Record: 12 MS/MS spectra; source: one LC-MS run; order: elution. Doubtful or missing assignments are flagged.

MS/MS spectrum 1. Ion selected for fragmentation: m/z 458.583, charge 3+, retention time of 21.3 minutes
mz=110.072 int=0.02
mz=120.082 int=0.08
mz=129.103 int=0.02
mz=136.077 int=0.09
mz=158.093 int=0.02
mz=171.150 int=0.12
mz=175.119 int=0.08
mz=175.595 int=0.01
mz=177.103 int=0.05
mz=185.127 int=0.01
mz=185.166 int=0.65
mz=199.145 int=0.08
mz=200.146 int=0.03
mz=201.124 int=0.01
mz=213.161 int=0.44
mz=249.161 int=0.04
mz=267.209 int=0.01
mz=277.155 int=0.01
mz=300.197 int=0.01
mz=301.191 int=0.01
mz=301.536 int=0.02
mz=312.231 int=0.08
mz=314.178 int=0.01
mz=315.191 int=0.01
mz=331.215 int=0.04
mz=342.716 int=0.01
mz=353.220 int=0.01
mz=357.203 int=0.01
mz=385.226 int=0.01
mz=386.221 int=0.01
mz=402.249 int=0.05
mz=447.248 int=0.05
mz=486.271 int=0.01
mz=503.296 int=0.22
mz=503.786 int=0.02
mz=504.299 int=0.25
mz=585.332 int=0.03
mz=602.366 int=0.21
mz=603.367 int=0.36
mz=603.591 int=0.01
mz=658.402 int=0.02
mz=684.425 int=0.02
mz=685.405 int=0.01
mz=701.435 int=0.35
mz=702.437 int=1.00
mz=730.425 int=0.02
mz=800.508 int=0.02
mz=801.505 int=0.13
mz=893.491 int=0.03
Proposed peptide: GFYIYQEGVK(+14.02)R (30%); GFYIYQE(+14.02)GVKR (10%)
Localization is not certain.
Fragment ions (best match): 120.082 (imm F) | 136.077 (imm Y) | 158.093 (y1-NH3) | 175.119 (y1) | 177.103 (a2) | 357.203 (y6-NH3^2) | 447.248 (y7^2) | 503.786 (y8^2) | 602.366 (y5) | 730.425 (y6) | 893.491 (y7)

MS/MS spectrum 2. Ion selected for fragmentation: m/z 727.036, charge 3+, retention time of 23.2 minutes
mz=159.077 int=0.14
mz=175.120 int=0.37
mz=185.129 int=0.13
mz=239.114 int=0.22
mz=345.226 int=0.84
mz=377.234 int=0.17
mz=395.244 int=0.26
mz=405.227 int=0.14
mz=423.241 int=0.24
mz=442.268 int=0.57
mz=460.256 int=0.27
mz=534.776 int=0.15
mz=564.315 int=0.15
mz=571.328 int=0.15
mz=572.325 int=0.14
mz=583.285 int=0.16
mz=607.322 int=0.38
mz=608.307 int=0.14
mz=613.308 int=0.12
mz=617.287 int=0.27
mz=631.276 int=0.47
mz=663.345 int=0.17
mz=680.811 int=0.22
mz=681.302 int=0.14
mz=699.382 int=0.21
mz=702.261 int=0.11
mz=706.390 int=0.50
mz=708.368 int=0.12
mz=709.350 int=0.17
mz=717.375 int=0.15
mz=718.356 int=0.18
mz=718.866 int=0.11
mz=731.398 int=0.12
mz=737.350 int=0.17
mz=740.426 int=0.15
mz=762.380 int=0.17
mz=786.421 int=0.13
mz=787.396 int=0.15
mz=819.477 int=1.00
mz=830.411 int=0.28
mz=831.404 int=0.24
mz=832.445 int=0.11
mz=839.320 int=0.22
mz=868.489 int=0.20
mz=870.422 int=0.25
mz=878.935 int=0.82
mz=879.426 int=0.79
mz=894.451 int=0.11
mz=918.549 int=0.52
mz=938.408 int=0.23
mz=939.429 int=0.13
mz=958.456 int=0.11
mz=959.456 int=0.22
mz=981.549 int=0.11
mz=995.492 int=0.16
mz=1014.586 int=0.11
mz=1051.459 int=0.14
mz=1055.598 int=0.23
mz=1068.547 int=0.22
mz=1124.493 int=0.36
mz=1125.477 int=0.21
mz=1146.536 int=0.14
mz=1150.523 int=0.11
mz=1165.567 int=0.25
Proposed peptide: LATHPSC(+57.02)NNEHVIVFN(+0.98)GIR (99%)
Elemental formula: C94H147N29O29S | Residues whose order the peaks leave open: L1-A2, T3-H4, C7-E10, V14-F15, G17-I18
Fragment ions: 175.120 (y1) | 185.129 (b2) | 239.114 (internal-TH) | 345.226 (y3) | 395.244 (a4) | 405.227 (b4-H2O) | 423.241 (b4) | 460.256 (y4) | 607.322 (b6) | 631.276 (b11^2) | 680.811 (b12^2) | 706.390 (y6) | 737.350 (b13^2) | 819.477 (y7) | 830.411 (y14^2) | 870.422 (y15-NH3^2) | 878.935 (y15^2) | 918.549 (y8) | 1055.598 (y9) | 1124.493 (b10)

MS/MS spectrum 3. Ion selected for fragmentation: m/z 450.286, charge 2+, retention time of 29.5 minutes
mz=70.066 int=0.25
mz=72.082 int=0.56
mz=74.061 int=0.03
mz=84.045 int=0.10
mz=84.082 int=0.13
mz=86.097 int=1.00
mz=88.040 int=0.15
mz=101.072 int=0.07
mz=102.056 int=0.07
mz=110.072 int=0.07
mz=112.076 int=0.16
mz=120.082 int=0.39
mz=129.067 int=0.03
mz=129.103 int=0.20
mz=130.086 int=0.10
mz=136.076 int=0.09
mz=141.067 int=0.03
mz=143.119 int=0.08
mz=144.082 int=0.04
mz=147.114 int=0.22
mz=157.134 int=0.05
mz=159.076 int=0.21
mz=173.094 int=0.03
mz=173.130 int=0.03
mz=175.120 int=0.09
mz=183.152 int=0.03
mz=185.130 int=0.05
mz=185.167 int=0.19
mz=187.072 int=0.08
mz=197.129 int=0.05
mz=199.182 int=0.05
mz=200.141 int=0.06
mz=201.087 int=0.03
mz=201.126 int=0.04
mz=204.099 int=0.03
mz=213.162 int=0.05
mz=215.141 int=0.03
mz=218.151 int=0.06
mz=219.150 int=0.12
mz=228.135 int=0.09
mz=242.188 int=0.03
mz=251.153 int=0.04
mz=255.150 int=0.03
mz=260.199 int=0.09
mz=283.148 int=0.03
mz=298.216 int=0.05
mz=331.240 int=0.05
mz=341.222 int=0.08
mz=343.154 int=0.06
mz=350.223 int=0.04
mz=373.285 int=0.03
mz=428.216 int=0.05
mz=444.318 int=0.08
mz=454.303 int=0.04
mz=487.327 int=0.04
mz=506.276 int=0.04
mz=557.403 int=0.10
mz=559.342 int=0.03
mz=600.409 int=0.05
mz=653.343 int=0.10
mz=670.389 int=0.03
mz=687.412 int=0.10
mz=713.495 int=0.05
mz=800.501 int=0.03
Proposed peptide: (+27.99)-TGIQVLLK (65%); LVENILAK (5%)
Another sequence also explains some of the peaks.
Fragment ions (best match): 72.082 (imm V) | 74.061 (imm T) | 84.045 (imm Q-NH3) | 84.082 (imm K-NH3) | 86.097 (imm L/I) | 101.072 (imm Q) | 102.056 (a1) | 129.103 (y1-H2O) | 130.086 (y1-NH3) | 147.114 (y1) | 159.076 (a2) | 187.072 (b2) | 242.188 (y2-H2O) | 260.199 (y2) | 341.222 (internal-IQV) | 373.285 (y3) | 428.216 (b4) | 454.303 (internal-IQVL) | 600.409 (y5) | 713.495 (y6)

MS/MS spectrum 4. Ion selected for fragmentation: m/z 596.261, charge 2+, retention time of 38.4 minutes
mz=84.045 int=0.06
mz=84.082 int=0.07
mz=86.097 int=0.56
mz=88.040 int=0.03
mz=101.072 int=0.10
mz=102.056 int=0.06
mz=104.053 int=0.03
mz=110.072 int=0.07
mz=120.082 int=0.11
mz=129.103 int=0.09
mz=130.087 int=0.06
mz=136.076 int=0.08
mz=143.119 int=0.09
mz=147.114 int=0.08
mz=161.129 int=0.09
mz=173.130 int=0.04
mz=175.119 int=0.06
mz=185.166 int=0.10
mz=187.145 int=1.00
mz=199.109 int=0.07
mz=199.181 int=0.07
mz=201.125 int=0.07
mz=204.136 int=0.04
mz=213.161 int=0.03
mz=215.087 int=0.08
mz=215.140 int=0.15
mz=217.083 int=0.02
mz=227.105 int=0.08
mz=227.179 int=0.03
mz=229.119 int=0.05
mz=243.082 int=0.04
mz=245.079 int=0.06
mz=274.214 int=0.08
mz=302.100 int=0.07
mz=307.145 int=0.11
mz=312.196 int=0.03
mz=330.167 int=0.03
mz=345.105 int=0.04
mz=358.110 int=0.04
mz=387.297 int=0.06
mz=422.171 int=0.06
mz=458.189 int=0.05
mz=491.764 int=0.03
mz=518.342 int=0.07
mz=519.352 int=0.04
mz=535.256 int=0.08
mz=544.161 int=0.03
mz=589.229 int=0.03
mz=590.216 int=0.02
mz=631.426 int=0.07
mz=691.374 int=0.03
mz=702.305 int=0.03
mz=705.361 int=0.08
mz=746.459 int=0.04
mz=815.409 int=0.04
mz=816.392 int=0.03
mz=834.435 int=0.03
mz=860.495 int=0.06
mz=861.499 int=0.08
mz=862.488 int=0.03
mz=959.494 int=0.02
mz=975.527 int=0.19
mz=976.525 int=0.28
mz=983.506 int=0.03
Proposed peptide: C(+39.99)VDEGLLDC(+57.02)K (75%)
Fragment ions: 84.045 (imm E-H2O) | 84.082 (imm K-NH3) | 86.097 (imm L/I) | 88.040 (imm D) | 102.056 (imm E) | 129.103 (y1-H2O) | 130.087 (y1-NH3) | 147.114 (y1) | 215.087 (a2) | 243.082 (b2) | 302.100 (internal-DEG) | 307.145 (y2) | 358.110 (b3) | 422.171 (y3) | 535.256 (y4) | 705.361 (y6) | 816.392 (y7-H2O)

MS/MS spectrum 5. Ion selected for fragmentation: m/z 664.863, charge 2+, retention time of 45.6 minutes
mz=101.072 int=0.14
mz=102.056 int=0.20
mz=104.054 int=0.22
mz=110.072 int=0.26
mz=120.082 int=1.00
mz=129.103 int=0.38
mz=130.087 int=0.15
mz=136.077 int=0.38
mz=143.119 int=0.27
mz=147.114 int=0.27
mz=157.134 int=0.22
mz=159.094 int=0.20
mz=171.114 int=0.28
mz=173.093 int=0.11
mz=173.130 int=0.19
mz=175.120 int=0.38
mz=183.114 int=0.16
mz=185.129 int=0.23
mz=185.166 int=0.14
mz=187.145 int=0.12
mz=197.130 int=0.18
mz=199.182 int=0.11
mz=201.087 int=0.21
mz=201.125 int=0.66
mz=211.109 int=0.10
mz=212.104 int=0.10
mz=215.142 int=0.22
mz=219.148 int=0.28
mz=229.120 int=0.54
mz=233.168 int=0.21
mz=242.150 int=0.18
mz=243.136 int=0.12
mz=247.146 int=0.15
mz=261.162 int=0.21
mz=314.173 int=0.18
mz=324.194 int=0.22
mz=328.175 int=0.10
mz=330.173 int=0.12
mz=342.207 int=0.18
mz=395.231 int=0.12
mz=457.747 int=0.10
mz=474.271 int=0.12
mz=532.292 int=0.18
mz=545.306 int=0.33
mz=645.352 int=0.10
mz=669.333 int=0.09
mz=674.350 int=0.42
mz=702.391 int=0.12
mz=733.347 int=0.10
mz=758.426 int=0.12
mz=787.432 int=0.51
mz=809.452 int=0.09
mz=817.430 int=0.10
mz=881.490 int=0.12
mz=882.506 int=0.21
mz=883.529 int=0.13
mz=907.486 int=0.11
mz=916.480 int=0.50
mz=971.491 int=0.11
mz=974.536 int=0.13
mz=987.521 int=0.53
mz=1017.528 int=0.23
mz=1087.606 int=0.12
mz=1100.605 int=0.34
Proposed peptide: EVLAELEALE(+57.02)R (75%)
Fragment ions: 102.056 (a1) | 175.120 (y1) | 201.125 (a2) | 211.109 (b2-H2O) | 229.120 (b2) | 314.173 (internal-LAE) | 324.194 (b3-H2O) | 342.207 (b3) | 395.231 (b4-H2O) | 474.271 (y3) | 545.306 (y4) | 674.350 (y5) | 787.432 (y6) | 916.480 (y7) | 987.521 (y8) | 1100.605 (y9)

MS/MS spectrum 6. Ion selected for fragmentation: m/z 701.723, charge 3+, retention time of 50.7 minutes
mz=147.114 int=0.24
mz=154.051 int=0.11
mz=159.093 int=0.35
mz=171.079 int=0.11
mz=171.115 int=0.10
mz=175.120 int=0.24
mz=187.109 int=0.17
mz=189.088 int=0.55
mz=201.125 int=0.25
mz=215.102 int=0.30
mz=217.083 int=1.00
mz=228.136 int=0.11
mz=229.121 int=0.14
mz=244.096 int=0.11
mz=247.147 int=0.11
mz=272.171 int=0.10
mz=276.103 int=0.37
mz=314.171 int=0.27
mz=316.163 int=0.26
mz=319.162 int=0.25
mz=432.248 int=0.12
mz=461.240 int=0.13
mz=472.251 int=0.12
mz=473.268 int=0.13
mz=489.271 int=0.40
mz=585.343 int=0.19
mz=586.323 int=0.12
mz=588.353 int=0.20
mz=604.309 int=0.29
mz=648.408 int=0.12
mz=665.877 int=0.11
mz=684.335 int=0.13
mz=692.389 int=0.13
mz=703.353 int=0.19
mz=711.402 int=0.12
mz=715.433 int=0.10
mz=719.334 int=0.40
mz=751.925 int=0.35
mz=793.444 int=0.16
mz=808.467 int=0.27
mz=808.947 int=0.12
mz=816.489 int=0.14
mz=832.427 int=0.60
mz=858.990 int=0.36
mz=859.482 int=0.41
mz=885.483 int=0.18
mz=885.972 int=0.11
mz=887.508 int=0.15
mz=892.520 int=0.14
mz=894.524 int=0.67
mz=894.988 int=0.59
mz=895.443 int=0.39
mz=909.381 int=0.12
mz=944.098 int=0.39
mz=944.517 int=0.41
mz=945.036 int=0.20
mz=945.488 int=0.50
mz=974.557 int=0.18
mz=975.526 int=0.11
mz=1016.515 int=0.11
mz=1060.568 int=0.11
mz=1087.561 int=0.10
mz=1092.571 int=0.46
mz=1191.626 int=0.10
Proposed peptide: SEVATLTAAGK(+14.02)EVMLVGIGDK (70%); SEVATLTAAGKE(+14.02)VMLVGIGDK (10%)
Localization is not certain.
Fragment ions (best match): 147.114 (y1) | 189.088 (a2) | 217.083 (b2) | 228.136 (internal-GIG) | 319.162 (y3) | 432.248 (y4) | 472.251 (y5-NH3) | 489.271 (y5) | 665.877 (y13^2) | 692.389 (y14-H2O^2) | 751.925 (y15^2) | 808.467 (y16^2) | 858.990 (y17^2) | 1060.568 (y10)

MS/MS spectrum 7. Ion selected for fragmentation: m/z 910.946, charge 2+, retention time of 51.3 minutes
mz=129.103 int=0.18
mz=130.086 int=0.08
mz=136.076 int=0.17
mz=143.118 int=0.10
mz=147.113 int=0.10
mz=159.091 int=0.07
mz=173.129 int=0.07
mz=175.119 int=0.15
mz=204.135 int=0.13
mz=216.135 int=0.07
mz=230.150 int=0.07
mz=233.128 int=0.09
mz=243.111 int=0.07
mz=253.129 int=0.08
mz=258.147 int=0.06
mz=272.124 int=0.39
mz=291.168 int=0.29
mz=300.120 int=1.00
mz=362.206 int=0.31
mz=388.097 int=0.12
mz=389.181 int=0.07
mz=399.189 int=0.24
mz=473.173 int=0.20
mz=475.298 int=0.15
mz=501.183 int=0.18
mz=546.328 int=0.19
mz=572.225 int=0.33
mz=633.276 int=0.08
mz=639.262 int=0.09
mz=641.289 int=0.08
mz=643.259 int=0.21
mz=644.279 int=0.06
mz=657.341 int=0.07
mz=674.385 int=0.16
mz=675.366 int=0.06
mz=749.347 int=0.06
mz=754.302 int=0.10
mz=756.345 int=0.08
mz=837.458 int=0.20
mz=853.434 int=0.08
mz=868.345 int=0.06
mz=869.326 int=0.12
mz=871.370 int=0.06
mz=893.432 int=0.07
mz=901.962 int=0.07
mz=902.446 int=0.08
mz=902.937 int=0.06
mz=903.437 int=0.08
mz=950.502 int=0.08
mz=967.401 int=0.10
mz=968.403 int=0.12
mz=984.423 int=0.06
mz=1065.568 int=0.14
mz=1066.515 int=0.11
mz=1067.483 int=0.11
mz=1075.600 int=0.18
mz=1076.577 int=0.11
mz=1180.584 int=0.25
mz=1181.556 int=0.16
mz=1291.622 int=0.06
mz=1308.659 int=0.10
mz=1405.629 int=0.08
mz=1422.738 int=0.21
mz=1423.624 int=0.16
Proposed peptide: (+27.99)-GDVVNQDDLYQALASGK (85%)
Elemental formula: C77H121N21O30 | Residues whose order the peaks leave open: G1-V3, D8-L9, A12-L13
Fragment ions: 129.103 (y1-H2O) | 130.086 (y1-NH3) | 136.076 (imm Y) | 147.113 (y1) | 204.135 (y2) | 243.111 (internal-NQ) | 272.124 (a3) | 291.168 (y3) | 300.120 (b3) | 362.206 (y4) | 399.189 (b4) | 546.328 (y6) | 641.289 (b6) | 674.385 (y7) | 837.458 (y8) | 967.401 (b9-NH3) | 984.423 (b9) | 1065.568 (y10) | 1180.584 (y11) | 1291.622 (y12-NH3) | 1308.659 (y12)

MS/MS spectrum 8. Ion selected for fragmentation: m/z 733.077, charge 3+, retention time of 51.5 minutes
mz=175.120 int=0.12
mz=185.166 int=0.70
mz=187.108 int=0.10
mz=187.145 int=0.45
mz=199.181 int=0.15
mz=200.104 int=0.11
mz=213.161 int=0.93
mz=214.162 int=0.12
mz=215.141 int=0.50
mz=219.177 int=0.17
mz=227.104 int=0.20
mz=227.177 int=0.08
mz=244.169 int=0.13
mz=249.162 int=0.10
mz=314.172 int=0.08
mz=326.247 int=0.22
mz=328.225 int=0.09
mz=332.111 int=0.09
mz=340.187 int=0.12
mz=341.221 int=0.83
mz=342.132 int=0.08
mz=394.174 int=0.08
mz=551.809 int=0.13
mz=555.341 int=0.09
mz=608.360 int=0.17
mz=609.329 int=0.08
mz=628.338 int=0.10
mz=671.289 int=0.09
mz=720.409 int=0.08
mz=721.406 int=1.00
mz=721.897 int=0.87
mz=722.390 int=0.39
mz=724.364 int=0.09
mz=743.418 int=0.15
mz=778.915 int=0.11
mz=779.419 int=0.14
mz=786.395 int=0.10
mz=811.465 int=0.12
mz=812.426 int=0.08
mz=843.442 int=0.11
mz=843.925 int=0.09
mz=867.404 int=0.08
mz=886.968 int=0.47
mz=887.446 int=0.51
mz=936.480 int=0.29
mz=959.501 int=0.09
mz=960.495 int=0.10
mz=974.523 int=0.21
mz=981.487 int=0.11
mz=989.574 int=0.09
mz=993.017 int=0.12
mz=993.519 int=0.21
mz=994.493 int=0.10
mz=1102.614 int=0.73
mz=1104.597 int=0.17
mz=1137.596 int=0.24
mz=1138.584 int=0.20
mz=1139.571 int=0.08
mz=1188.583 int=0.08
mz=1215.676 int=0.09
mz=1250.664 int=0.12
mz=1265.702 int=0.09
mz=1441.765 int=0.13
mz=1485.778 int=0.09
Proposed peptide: VLIVSEDPELPYMRPPLSK(+14.02) (20%); VLIVSEDPELPYMR(+14.02)PPLSK (15%)
Localization is not certain.
Fragment ions (best match): 185.166 (a2) | 213.161 (b2) | 326.247 (b3) | 332.111 (internal-SED) | 340.187 (internal-PEL) | 342.132 (internal-EDP) | 551.809 (y9^2) | 555.341 (y5) | 608.360 (y10^2) | 721.406 (y12^2) | 778.915 (y13^2) | 779.419 (y13^2 iso1) | 843.442 (y14^2) | 886.968 (y15^2) | 936.480 (y16^2) | 993.017 (y17^2) | 993.519 (y17^2 iso1) | 1102.614 (y9) | 1215.676 (y10) | 1441.765 (y12)

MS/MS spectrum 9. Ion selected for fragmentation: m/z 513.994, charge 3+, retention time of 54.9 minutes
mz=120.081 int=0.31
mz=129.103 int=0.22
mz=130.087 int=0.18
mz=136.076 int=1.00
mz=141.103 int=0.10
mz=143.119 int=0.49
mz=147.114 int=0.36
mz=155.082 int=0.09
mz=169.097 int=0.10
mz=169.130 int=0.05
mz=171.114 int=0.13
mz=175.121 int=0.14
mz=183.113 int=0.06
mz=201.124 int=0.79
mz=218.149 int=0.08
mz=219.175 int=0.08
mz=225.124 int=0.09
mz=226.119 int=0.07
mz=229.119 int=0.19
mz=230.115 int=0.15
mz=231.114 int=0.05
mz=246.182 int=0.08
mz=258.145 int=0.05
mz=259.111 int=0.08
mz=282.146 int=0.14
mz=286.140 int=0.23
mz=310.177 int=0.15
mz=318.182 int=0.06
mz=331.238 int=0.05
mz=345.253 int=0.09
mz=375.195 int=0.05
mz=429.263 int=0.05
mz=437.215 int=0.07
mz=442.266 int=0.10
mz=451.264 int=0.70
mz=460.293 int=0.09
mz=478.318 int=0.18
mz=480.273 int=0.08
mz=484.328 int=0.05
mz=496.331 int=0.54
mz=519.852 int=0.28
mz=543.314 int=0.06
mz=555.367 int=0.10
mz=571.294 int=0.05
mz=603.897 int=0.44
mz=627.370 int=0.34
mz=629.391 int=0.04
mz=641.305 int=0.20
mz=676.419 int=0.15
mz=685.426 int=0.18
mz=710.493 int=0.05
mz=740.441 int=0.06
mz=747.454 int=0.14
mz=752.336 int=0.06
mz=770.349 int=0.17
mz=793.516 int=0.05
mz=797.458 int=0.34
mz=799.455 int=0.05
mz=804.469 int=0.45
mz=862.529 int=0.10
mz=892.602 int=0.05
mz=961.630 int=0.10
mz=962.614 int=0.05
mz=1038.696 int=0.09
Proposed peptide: GLYPAPLK(+14.02)IIDVVK (80%); GLYPAPLKIID(+14.02)VVK (5%)
Localization is not certain.
Fragment ions (best match): 129.103 (y1-H2O) | 130.087 (y1-NH3) | 136.076 (imm Y) | 143.119 (a2) | 147.114 (y1) | 171.114 (b2) | 246.182 (y2) | 345.253 (y3) | 442.266 (y4-H2O) | 519.852 (y9^2) | 555.367 (y10^2) | 603.897 (y11^2) | 676.419 (y12-H2O^2) | 685.426 (y12^2) | 1038.696 (y9)

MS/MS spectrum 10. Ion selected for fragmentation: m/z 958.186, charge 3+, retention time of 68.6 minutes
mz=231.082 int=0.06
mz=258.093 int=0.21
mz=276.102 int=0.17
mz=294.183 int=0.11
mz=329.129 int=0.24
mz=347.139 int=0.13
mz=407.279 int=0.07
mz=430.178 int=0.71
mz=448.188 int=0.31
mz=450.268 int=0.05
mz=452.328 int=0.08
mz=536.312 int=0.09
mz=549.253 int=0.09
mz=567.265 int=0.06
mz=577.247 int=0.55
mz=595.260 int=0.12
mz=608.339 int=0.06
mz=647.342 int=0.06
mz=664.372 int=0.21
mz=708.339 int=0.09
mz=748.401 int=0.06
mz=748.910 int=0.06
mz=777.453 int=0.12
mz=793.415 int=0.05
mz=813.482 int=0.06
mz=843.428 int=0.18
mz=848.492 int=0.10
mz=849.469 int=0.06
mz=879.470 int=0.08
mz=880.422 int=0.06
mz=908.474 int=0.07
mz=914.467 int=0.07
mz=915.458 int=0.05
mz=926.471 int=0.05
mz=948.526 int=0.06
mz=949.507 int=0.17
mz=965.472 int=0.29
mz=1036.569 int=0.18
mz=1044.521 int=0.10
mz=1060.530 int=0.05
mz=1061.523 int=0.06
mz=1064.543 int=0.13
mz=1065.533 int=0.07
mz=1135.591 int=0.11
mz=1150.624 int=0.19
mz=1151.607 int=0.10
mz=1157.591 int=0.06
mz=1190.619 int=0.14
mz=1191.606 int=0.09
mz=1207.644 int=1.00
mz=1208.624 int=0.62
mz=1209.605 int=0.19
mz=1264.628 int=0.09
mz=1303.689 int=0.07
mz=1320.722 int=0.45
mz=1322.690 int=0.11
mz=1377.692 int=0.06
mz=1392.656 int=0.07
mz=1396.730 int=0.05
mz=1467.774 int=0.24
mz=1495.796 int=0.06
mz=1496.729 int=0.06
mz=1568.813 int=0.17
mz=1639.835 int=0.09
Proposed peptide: KPLLPYTPGSDVAGVIEAVGDNASAFK(+27.99)K (20%); KPLLPYTPGSDVAGVIEAVGDNASAFKK(+27.99) (15%)
Localization is not certain.
Fragment ions (best match): 450.268 (y3) | 452.328 (b4) | 608.339 (y5) | 748.401 (b15^2) | 793.415 (y7) | 813.482 (b7) | 843.428 (y17-H2O^2) | 965.472 (y9) | 1036.569 (b10-H2O) | 1064.543 (y10) | 1135.591 (y11) | 1151.607 (b11-H2O) | 1264.628 (y12) | 1322.690 (b13-NH3) | 1377.692 (y13) | 1396.730 (b14) | 1495.796 (b15)

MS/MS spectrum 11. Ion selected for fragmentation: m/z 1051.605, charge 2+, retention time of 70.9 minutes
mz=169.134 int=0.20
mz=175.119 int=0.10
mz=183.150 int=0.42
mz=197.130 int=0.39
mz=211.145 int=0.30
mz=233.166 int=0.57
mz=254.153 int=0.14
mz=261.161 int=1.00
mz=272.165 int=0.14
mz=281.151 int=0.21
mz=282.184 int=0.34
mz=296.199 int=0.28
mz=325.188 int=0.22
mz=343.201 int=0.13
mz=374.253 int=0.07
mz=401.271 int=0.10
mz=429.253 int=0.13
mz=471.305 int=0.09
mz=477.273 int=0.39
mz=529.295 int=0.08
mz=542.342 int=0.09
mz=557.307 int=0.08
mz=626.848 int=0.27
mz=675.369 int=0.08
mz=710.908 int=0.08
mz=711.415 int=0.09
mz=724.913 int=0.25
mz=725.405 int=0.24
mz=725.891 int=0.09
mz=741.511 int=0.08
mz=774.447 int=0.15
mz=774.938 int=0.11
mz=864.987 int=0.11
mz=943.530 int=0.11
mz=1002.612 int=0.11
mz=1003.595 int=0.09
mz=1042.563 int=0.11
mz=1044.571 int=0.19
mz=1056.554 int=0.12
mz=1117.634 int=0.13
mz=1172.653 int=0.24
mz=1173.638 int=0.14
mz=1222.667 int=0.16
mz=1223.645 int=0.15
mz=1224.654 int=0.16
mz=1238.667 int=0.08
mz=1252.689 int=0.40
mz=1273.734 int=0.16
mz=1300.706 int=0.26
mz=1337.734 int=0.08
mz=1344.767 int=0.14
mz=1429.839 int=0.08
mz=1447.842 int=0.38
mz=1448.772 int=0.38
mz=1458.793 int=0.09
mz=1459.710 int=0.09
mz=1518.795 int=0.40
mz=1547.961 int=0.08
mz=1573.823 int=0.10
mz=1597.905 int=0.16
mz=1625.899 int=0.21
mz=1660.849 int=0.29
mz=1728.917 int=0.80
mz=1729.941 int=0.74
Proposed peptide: FLIPIAFQQTNRPVPVVY (99%)
Elemental formula: C102H156N24O24 | Peptide ends: one end was not made by the enzyme | Residues whose order the peaks leave open: F1-L2, A6-F7, N11-V14, P15-V16, V17-Y18
Fragment ions: 233.166 (a2) | 261.161 (b2) | 281.151 (y2) | 282.184 (internal-PIA) | 296.199 (internal-VPV) | 429.253 (internal-PIAF) | 471.305 (b4) | 477.273 (y4) | 557.307 (internal-PIAFQ) | 864.987 (y15^2) | 943.530 (y8) | 1044.571 (y9) | 1172.653 (y10) | 1300.706 (y11) | 1518.795 (y13) | 1625.899 (b14) | 1728.917 (y15)

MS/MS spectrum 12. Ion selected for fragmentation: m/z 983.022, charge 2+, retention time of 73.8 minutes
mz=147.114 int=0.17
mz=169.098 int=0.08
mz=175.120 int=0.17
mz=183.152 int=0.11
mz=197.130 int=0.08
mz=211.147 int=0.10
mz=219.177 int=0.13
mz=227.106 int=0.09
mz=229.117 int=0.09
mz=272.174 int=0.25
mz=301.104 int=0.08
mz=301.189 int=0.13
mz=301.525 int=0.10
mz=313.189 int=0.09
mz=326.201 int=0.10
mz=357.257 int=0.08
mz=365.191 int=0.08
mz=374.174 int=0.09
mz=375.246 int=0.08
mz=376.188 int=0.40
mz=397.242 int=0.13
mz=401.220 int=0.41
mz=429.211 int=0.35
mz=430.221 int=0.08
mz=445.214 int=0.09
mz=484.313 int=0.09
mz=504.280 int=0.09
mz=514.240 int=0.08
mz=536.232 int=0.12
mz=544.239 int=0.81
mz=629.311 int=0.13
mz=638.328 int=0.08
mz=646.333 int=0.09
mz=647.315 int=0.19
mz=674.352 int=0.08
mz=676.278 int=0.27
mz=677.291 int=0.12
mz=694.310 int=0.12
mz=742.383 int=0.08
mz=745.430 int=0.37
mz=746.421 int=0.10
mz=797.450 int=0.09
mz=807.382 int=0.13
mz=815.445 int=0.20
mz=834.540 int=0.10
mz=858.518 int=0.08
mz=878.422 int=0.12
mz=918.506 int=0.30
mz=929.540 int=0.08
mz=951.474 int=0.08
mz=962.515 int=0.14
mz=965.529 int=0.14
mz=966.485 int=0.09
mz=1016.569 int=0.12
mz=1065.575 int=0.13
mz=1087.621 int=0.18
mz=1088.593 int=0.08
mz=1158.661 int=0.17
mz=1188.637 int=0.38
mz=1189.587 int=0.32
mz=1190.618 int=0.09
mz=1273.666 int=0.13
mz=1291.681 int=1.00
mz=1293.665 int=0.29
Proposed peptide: (+27.99)-YAIC(+57.02)SALAASALPALVMSK (90%)
Elemental formula: C87H145N21O26S2 | Residues whose order the peaks leave open: Y1-I3, C4-L7, P13-V16, M17-S18
Fragment ions: 147.114 (y1) | 365.191 (y3) | 376.188 (b3) | 676.278 (b6-H2O) | 745.430 (y7) | 807.382 (b7) | 858.518 (y8) | 878.422 (b8) | 929.540 (y9) | 1016.569 (y10) | 1087.621 (y11) | 1158.661 (y12)

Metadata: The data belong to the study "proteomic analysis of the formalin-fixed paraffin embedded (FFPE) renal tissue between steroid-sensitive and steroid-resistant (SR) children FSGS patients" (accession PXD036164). Species: Homo sapiens. Digestion was done with trypsin. Instrument = Q Exactive HF; fragmentation = HCD.